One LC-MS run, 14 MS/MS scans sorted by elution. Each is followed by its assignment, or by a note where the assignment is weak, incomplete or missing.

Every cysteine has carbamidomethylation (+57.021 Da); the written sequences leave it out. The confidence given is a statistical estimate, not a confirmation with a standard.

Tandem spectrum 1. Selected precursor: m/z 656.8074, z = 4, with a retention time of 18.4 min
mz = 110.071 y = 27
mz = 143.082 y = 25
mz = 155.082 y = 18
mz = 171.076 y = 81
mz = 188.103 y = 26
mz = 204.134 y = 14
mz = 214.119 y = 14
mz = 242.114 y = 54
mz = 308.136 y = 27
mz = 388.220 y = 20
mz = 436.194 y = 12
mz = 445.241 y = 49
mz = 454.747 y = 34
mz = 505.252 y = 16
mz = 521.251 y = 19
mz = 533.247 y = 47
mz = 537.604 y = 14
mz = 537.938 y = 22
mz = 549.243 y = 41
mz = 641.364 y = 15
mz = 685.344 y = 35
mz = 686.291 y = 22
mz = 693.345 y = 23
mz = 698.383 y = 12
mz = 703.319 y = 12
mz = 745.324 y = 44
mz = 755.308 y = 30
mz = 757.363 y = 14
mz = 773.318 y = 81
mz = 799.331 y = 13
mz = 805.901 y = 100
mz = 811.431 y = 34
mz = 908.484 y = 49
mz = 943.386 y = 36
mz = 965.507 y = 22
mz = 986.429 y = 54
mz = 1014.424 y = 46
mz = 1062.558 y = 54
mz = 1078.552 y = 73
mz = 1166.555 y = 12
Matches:
  GDRGENGSP[Oxidation]GAPGAP[Oxidation]GHP[Oxidation]GPP[Oxidation]GPVGPSGK: 30%
  GDRGENGSP[Oxidation]GAP[Oxidation]GAP[Oxidation]GHPGPP[Oxidation]GPVGPSGK: 25%
  GDRGENGSP[Oxidation]GAP[Oxidation]GAPGHP[Oxidation]GPP[Oxidation]GPVGPSGK: 15%
  anything else: 30%
Same sequence; the site is what is uncertain.
Peaks accounted for for the first candidate: {"110.071": "imm(H)", "143.082": "internal P[Oxidation]G-CO", "155.082": "internal PG", "171.076": "internal P[Oxidation]G", "204.134": "y2+", "214.119": "y5-H2O++", "242.114": "internal P[Oxidation]GA", "308.136": "internal P[Oxidation]GH", "388.220": "y4+", "445.241": "y5+", "454.747": "y10++", "505.252": "y17+++", "533.247": "internal PGAP[Oxidation]GH", "537.604": "y18+++", "537.938": "y18+++ 13C", "641.364": "y7+", "686.291": "b7+", "693.345": "y15++", "698.383": "y8+", "745.324": "a8+", "755.308": "b8-H2O+", "773.318": "b8+", "805.901": "y18++", "811.431": "y9+", "908.484": "y10+", "943.386": "b10+", "965.507": "y11+", "986.429": "a11+", "1014.424": "b11+", "1078.552": "y12+"}

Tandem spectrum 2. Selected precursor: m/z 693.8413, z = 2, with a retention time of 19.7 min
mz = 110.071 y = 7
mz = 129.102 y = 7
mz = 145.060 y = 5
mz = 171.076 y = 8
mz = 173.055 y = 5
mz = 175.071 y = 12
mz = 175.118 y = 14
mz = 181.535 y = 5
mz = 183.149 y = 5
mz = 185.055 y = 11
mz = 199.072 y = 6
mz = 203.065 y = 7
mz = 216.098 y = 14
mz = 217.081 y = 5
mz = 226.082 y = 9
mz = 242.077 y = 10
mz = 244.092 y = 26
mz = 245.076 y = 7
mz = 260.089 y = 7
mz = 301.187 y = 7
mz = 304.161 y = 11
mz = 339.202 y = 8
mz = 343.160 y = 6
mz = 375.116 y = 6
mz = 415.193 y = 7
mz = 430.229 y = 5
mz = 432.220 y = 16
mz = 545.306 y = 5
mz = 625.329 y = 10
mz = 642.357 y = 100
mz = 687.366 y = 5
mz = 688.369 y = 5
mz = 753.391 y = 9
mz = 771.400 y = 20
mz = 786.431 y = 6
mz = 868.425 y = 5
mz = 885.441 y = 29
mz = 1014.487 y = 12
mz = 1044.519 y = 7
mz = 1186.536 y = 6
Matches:
  NEVEEVKEEGPK: 99%
Explained intensity: 20% | From protein: SERPINE1 mRNA-binding protein 1 (Serbp1, Q9CY58)
Peaks accounted for: {"129.102": "y1-H2O+", "216.098": "a2+", "226.082": "b2-H2O+", "244.092": "b2+", "301.187": "y3+", "343.160": "b3+", "430.229": "y4+", "687.366": "y6+", "786.431": "y7+", "1044.519": "y9+"}

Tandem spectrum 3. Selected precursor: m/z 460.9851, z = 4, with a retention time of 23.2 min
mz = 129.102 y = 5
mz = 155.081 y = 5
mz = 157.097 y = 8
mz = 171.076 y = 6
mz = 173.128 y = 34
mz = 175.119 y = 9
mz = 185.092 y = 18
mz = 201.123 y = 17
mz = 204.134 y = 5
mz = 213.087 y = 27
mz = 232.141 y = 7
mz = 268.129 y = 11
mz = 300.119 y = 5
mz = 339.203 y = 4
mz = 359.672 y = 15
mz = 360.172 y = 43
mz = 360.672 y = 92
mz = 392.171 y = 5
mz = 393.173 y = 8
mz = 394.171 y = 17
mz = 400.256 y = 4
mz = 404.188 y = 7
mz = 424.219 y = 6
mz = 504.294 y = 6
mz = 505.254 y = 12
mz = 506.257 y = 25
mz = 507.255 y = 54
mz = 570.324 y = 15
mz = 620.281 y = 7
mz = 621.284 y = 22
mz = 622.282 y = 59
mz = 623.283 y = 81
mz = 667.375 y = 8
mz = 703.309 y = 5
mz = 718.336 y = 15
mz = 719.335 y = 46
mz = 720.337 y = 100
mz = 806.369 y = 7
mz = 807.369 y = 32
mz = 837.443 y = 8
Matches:
  VGPP[Oxidation]GPSGNAGPP[Oxidation]GPP[Oxidation]GPVGK: 35%
  anything else: 65%
Peaks accounted for: {"129.102": "a2+", "157.097": "b2+", "204.134": "y2+", "400.256": "y4+", "424.219": "b5+", "570.324": "y6+", "667.375": "y7+", "837.443": "y9+"}

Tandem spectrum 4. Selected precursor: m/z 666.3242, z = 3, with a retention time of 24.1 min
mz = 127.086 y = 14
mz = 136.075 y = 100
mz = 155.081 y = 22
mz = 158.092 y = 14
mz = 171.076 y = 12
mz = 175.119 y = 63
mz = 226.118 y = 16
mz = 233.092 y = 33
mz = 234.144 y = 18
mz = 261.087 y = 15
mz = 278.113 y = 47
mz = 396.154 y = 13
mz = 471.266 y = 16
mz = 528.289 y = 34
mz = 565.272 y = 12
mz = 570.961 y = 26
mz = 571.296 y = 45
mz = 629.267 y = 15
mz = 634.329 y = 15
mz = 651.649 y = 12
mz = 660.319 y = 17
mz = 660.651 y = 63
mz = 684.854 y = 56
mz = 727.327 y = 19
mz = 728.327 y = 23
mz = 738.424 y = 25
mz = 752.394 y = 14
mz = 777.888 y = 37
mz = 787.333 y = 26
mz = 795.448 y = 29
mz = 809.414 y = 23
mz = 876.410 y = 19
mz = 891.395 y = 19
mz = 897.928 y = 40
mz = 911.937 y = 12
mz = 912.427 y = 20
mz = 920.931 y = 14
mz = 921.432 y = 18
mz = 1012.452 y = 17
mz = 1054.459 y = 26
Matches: no confident match

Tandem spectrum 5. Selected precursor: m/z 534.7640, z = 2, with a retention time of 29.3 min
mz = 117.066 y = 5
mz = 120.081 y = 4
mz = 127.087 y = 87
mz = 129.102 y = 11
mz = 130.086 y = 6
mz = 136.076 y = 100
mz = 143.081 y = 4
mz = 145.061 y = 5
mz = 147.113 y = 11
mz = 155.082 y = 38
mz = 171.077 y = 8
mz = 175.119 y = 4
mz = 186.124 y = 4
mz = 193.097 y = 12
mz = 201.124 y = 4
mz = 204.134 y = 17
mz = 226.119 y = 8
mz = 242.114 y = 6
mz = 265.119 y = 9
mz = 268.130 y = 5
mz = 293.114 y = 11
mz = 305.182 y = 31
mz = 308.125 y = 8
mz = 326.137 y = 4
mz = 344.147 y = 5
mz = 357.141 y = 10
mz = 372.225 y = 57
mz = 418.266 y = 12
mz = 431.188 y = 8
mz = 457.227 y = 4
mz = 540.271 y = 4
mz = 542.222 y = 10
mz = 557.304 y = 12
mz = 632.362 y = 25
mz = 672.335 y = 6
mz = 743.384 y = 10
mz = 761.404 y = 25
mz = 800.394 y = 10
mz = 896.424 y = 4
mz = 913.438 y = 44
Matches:
  SGYEVDITGK: 99%
Explained intensity: 42% | From protein: Fibrillin-1 (Fbn1, Q61554)
Peaks accounted for: {"117.066": "a2+", "129.102": "y1-H2O+", "130.086": "y1-NH3+", "136.076": "imm(Y)", "145.061": "b2+", "147.113": "y1+", "186.124": "y2-H2O+", "204.134": "y2+", "305.182": "y3+", "308.125": "b3+", "326.137": "internal EVD-H2O", "344.147": "internal EVD", "418.266": "y4+", "457.227": "internal EVDI", "632.362": "y6+", "761.404": "y7+"}

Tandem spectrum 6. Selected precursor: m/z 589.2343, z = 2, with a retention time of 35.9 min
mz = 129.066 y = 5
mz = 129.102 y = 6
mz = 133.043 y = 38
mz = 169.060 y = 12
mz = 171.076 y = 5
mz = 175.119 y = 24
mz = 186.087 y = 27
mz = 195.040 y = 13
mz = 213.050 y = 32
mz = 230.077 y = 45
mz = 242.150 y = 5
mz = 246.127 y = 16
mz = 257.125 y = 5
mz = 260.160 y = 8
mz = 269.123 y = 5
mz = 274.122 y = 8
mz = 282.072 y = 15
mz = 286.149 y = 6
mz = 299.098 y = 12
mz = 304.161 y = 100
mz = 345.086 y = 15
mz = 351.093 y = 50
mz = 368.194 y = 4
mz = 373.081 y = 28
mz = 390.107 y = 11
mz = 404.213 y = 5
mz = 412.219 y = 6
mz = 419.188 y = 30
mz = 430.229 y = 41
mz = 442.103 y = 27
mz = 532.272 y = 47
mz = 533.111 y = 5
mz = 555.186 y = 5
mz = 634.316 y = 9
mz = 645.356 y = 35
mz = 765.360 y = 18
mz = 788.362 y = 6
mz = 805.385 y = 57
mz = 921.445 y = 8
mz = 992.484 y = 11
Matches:
  DN[Ammonia-loss]CCILDER: 75%
  anything else: 25%
Peaks accounted for: {"133.043": "imm(C(cam))", "175.119": "y1+", "195.040": "b2-H2O+", "213.050": "b2+", "246.127": "internal CI-CO", "274.122": "internal CI", "286.149": "y2-H2O+", "304.161": "y2+", "345.086": "a3+", "373.081": "b3+", "419.188": "y3+", "532.272": "y4+", "533.111": "b4+", "645.356": "y5+", "788.362": "y6-NH3+", "805.385": "y6+"}

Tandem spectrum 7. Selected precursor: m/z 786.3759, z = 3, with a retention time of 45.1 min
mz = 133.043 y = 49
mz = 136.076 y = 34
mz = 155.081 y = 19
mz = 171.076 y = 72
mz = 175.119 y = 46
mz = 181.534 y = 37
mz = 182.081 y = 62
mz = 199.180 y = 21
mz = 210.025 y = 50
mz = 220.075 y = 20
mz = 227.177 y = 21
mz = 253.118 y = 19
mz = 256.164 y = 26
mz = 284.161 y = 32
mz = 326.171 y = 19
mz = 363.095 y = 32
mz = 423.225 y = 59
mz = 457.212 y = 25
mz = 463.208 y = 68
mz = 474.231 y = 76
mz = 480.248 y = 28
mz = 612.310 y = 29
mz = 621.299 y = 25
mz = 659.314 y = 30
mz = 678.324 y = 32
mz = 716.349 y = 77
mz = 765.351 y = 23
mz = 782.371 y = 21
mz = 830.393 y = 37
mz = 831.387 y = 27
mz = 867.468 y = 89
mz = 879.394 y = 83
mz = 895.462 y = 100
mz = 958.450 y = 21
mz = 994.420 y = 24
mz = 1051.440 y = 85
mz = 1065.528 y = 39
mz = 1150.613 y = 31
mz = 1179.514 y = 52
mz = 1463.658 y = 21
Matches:
  DGRP[Oxidation]GLP[Oxidation]GLP[Oxidation]GIQGDGGSGFP[Oxidation]GER: 70%
  anything else: 30%
Peaks accounted for: {"171.076": "internal P[Oxidation]G", "175.119": "y1+", "284.161": "internal P[Oxidation]GL", "474.231": "y4+", "612.310": "b6+", "621.299": "y5+", "678.324": "y6+", "765.351": "y7+", "782.371": "b8+", "831.387": "b18-H2O++", "867.468": "a9+", "879.394": "y9+", "895.462": "b9+", "958.450": "y20++", "994.420": "y10+", "1051.440": "y11+", "1065.528": "b11+", "1179.514": "y12+"}

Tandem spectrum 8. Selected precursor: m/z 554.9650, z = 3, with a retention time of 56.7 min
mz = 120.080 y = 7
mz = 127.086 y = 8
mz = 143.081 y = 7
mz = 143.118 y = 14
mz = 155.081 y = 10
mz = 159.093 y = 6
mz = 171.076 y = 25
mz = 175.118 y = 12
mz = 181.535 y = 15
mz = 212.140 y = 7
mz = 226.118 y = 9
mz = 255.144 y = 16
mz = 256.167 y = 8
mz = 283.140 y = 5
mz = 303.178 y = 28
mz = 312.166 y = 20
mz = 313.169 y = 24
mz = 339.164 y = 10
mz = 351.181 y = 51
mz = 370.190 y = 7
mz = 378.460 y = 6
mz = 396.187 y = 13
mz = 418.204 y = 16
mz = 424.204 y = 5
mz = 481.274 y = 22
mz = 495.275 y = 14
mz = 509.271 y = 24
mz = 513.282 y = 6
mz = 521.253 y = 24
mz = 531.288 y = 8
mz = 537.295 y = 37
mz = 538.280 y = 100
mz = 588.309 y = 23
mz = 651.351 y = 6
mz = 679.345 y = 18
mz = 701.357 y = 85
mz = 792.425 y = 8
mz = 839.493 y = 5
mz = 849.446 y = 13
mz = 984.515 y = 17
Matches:
  GLP[Oxidation]GPAGLP[Oxidation]GIP[Oxidation]GIDGAR: 65%
  anything else: 35%
Peaks accounted for: {"127.086": "internal GP-CO", "143.081": "internal P[Oxidation]G-CO", "143.118": "a2+", "155.081": "internal GP", "171.076": "internal P[Oxidation]G", "175.118": "y1+", "226.118": "internal GPA", "256.167": "a3+", "283.140": "internal GPAG", "303.178": "y3+", "339.164": "internal P[Oxidation]GPA", "351.181": "y7++", "396.187": "internal P[Oxidation]GPAG", "418.204": "y4+", "481.274": "a6+", "509.271": "b6+", "513.282": "y5-H2O+", "531.288": "y5+", "588.309": "y6+", "701.357": "y7+", "792.425": "b9+", "849.446": "b10+", "984.515": "y10+"}

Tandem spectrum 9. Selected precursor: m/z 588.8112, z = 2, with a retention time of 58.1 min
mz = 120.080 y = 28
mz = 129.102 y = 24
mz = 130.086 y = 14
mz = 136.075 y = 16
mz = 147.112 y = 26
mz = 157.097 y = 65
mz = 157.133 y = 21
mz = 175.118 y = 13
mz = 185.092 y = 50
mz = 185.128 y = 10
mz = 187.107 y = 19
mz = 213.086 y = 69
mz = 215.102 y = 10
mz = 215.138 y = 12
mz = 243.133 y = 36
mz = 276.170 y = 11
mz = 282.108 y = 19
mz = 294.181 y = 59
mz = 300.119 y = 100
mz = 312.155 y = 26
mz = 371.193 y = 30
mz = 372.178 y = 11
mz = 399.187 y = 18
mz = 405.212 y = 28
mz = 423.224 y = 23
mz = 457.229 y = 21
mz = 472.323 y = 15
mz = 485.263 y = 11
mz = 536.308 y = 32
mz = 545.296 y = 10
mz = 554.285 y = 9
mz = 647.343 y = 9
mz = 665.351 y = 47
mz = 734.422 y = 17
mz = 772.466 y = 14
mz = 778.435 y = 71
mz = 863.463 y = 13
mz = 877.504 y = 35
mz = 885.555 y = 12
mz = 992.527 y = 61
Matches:
  SPDVLEIEFK: 99%
Explained intensity: 88% | From protein: Argininosuccinate synthase (Ass1, P16460)
Peaks accounted for: {"120.080": "imm(F)", "129.102": "y1-H2O+", "130.086": "y1-NH3+", "147.112": "y1+", "157.097": "a2+", "185.092": "b2+", "187.107": "internal DV-CO", "213.086": "internal PD", "215.102": "internal DV", "215.138": "internal LE-CO", "243.133": "internal LE", "276.170": "y2-H2O+", "282.108": "b3-H2O+", "294.181": "y2+", "300.119": "b3+", "312.155": "internal PDV", "371.193": "a4+", "372.178": "internal EIE", "399.187": "b4+", "405.212": "y3-H2O+", "423.224": "y3+", "457.229": "internal DVLE", "485.263": "internal LEIE", "536.308": "y4+", "545.296": "y9++", "554.285": "internal PDVLE", "647.343": "y5-H2O+", "665.351": "y5+", "778.435": "y6+", "877.504": "y7+", "992.527": "y8+"}

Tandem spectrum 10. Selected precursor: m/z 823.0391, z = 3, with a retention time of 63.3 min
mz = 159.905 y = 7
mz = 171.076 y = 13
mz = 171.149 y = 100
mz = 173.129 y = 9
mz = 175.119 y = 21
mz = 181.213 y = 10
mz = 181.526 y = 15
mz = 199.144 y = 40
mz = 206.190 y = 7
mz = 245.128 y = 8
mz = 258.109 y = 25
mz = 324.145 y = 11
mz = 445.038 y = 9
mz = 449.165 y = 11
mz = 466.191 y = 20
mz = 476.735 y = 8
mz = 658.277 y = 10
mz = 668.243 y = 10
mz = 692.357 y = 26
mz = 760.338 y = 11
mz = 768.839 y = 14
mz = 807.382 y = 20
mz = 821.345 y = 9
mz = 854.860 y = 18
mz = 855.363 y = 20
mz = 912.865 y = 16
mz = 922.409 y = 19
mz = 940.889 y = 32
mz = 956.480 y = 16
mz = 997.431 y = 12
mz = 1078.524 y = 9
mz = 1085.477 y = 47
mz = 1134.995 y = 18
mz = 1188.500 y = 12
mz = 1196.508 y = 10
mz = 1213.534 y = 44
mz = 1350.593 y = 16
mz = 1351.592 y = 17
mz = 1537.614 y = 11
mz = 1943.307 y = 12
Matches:
  VVSTSLGN[Deamidated]GDWHQYDDIICMR: 95%
Explained intensity: 69% | From protein: E3 ubiquitin-protein ligase RNF213 (Rnf213, E9Q555)
Peaks accounted for: {"171.149": "a2+", "175.119": "y1+", "199.144": "b2+", "324.145": "internal WH", "449.165": "y3-NH3+", "466.191": "y3+", "692.357": "y5+", "768.839": "y11++", "807.382": "y6+", "854.860": "y13++", "855.363": "y13++ 13C", "922.409": "y7+", "940.889": "y15++", "997.431": "y16++", "1085.477": "y8+", "1134.995": "y19++", "1196.508": "y9-NH3+", "1213.534": "y9+", "1350.593": "y10+", "1351.592": "y10+ 13C"}

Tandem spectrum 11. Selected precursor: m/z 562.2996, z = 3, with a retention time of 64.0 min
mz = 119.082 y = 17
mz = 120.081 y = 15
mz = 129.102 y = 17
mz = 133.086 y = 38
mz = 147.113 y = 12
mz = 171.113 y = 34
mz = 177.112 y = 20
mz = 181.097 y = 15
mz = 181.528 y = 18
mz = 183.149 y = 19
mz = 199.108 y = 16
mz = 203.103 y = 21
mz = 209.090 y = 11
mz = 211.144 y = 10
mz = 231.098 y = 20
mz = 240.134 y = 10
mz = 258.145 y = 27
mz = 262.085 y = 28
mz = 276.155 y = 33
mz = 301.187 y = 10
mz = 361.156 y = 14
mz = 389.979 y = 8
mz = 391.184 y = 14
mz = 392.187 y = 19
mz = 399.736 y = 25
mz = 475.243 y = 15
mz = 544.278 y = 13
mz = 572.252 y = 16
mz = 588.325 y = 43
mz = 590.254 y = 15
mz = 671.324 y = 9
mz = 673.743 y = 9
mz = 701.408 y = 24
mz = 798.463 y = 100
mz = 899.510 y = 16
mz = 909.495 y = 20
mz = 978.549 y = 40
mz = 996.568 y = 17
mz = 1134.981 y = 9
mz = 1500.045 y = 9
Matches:
  TCVATGVPTPIINWR: 99%
Explained intensity: 60% | From protein: Basement membrane-specific heparan sulfate proteoglycan core protein (Hspg2, Q05793)
Peaks accounted for: {"171.113": "internal VA", "181.097": "internal PT-H2O", "183.149": "internal PI-CO", "199.108": "internal PT", "211.144": "internal PI", "240.134": "internal TGV-H2O", "258.145": "internal TGV", "262.085": "b2+", "361.156": "b3+", "399.736": "y6++", "475.243": "y3+", "572.252": "b6-H2O+", "588.325": "y4+", "590.254": "b6+", "671.324": "b7-H2O+", "701.408": "y5+", "798.463": "y6+", "899.510": "y7+", "978.549": "y8-H2O+", "996.568": "y8+"}

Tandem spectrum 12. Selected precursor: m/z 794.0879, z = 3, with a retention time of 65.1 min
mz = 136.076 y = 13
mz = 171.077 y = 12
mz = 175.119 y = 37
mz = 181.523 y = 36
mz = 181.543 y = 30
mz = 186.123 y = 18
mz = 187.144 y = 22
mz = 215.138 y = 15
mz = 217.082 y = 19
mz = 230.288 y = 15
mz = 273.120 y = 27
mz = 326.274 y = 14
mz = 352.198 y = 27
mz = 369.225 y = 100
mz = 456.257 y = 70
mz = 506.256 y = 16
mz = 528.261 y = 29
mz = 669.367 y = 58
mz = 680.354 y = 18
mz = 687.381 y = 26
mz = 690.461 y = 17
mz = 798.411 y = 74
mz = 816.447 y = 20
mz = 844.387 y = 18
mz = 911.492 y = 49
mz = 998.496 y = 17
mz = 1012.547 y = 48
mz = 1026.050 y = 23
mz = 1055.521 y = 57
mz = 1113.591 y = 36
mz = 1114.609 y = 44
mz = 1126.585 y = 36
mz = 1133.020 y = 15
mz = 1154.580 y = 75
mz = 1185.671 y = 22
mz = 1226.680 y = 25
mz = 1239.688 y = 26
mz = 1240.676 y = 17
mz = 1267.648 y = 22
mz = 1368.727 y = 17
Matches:
  DTLTS[Formyl]RPAQGVITTLENVSPPR: 70%
  DTLT[Formyl]SRPAQGVITTLENVSPPR: 15%
Same sequence; the site is what is uncertain.
From protein: Fibronectin (Fn1, P11276)
Peaks accounted for for the first candidate: {"175.119": "y1+", "187.144": "internal TL-CO", "215.138": "internal TL", "217.082": "b2+", "352.198": "y3-NH3+", "369.225": "y3+", "456.257": "y4+", "528.261": "b10++", "669.367": "y6+", "798.411": "y7+", "911.492": "y8+", "998.496": "b9+", "1012.547": "y9+", "1026.050": "y19++", "1055.521": "b10+", "1113.591": "y10+", "1126.585": "a11+", "1154.580": "b11+", "1226.680": "y11+", "1267.648": "b12+", "1368.727": "b13+"}

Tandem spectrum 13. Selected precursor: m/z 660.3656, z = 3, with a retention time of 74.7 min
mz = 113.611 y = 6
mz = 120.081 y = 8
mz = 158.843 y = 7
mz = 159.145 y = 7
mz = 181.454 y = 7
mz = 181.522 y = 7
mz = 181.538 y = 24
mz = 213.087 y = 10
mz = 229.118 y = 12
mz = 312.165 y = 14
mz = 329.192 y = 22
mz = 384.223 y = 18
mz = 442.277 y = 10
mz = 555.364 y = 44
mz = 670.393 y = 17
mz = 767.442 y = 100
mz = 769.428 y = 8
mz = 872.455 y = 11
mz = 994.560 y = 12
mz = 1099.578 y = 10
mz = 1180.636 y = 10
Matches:
  LDLPSTATSVNIPDLLPGR: 90%
Explained intensity: 74% | From protein: Fibronectin (Fn1, P11276)
Peaks accounted for: {"213.087": "internal PD", "229.118": "b2+", "312.165": "y3-NH3+", "329.192": "y3+", "384.223": "y7++", "442.277": "y4+", "555.364": "y5+", "670.393": "y6+", "767.442": "y7+", "994.560": "y9+", "1099.578": "b11+"}

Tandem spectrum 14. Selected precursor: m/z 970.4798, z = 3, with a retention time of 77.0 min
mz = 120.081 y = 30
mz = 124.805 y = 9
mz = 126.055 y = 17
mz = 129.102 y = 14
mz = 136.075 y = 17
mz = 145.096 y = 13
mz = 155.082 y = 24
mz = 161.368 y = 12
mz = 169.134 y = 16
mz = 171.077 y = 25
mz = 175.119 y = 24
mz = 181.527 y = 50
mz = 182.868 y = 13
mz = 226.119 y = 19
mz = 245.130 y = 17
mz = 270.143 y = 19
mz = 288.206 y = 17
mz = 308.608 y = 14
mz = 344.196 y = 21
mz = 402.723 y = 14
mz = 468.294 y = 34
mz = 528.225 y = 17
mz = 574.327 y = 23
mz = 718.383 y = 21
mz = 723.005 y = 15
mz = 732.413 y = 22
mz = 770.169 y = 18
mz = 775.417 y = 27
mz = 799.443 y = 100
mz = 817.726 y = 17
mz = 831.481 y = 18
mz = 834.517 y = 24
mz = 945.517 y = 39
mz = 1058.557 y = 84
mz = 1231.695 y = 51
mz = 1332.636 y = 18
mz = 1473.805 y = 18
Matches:
  VPFIFNINPATTN[Deamidated]FTGSCQPQSAQLR: 80%
  VPFIFNIN[Deamidated]PATTNFTGSCQPQSAQLR: 5%
  anything else: 15%
From protein: Lysosome-associated membrane glycoprotein 2 (Lamp2, P17047)
Peaks accounted for for the first candidate: {"120.081": "imm(F)", "169.134": "a2+", "175.119": "y1+", "270.143": "internal PAT", "288.206": "y2+", "344.196": "b3+", "574.327": "y5+", "718.383": "b6+", "732.413": "internal PFIFNI", "799.443": "y7+", "831.481": "b7+", "945.517": "b8+", "1332.636": "y12+"}

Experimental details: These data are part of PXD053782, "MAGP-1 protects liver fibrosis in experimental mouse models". Material from Mus musculus was analysed. Conditions of this sample: material: liver extracellular matrix scaffold; genotype: wild type (Mfap2+/+ littermate); treatment: carbon tetrachloride (CCl4) injection; time: 8 weeks of CCl4; extract: decellularized insoluble matrix, in-solution digest. Digested with trypsin. These are HCD spectra acquired on LTQ Orbitrap Elite.